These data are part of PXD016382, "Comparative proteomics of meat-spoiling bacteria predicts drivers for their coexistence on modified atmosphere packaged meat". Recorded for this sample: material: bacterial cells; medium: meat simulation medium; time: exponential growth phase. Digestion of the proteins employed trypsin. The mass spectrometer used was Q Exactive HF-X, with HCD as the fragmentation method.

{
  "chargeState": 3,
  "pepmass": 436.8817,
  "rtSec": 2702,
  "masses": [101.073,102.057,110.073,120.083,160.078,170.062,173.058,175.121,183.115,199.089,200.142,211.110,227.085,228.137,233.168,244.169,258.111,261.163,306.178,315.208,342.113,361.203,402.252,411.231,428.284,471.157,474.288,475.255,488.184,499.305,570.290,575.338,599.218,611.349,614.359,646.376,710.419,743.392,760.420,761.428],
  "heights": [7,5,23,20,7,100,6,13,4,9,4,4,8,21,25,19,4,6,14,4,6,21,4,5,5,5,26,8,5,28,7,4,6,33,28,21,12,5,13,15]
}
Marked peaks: none
Best candidate: none found